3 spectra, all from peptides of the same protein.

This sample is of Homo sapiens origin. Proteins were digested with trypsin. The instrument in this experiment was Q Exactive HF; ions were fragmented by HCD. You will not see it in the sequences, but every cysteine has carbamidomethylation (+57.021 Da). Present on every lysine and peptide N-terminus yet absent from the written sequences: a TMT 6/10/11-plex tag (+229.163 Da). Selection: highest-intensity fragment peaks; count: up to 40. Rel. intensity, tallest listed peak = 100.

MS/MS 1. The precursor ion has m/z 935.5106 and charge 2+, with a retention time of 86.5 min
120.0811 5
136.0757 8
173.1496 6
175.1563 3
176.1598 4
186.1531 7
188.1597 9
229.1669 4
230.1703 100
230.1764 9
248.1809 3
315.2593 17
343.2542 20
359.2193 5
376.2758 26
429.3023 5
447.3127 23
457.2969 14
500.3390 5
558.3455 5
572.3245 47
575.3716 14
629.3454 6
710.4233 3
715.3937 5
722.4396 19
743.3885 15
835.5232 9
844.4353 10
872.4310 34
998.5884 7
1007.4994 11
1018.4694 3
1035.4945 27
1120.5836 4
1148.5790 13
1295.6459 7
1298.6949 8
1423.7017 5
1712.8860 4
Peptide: LNDGNEYLFQAK - very strong
Fragment assignments: 120.0811 = imm F | 136.0757 = imm Y | 230.1703 = intact tag | 315.2593 = a1 | 343.2542 = b1 | 376.2758 = y1 | 429.3023 = a2 | 447.3127 = y2 | 457.2969 = b2 | 558.3455 = y3-NH3 | 572.3245 = b3 | 575.3716 = y3 | 629.3454 = b4 | 715.3937 = a5 | 722.4396 = y4 | 743.3885 = b5 | 835.5232 = y5 | 844.4353 = a6 | 872.4310 = b6 | 998.5884 = y6 | 1007.4994 = a7 | 1018.4694 = b7-NH3 | 1035.4945 = b7 | 1120.5836 = a8 | 1148.5790 = b8 | 1295.6459 = b9 | 1298.6949 = y9 | 1423.7017 = b10

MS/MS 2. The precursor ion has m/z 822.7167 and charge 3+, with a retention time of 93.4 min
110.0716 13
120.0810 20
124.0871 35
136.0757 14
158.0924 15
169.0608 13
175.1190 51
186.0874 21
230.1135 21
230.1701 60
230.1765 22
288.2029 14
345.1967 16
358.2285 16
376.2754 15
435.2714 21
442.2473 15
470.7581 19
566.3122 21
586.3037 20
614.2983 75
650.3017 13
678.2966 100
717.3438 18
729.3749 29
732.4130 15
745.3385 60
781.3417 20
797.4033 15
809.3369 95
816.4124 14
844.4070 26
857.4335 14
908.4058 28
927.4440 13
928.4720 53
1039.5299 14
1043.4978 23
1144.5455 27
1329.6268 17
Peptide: DM(ox)GEMVTQGQTDAQYMFLR - very strong
Fragment assignments: 120.0810 = imm F | 136.0757 = imm Y | 158.0924 = y1-NH3 | 175.1190 = y1 | 186.0874 = int. QG | 230.1135 = int. TQ | 230.1701 = intact tag | 288.2029 = y2 | 345.1967 = b1 | 435.2714 = y3 | 566.3122 = y4 | 614.2983 = b4-CH4SO | 650.3017 = a4 | 678.2966 = b4 | 729.3749 = y5 | 745.3385 = b5-CH4SO | 781.3417 = a5 | 809.3369 = b5 | 844.4070 = b6-CH4SO | 857.4335 = y6 | 908.4058 = b6 | 928.4720 = y7 | 1043.4978 = y8 | 1144.5455 = y9 | 1329.6268 = y11

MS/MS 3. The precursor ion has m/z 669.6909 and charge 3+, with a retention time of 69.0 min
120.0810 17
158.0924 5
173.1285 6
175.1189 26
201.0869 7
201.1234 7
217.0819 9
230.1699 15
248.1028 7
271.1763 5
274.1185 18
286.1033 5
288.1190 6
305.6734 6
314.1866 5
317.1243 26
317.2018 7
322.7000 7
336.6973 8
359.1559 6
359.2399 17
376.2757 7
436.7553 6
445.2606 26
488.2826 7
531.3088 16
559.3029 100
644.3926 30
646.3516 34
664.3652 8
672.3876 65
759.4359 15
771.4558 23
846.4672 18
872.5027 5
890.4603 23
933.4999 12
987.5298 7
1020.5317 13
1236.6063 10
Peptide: SQNIVTDSSSLSAEAIR - very strong
Fragment assignments: 158.0924 = y1-NH3 | 173.1285 = int. VT-CO | 175.1189 = y1 | 201.0869 = int. AE | 201.1234 = int. VT | 217.0819 = int. TD | 230.1699 = intact tag | 271.1763 = y2-NH3 | 288.1190 = int. SAE | 317.2018 = b1 | 359.1559 = int. SAEA | 359.2399 = y3 | 445.2606 = b2 | 488.2826 = y4 | 531.3088 = a3 | 559.3029 = b3 | 644.3926 = a4 | 646.3516 = y6 | 672.3876 = b4 | 759.4359 = y7 | 771.4558 = b5 | 846.4672 = y8 | 872.5027 = b6 | 933.4999 = y9 | 987.5298 = b7 | 1020.5317 = y10 | 1236.6063 = y12

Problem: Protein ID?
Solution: Spectrin beta chain, non-erythrocytic 1 (SPTBN1, Q01082).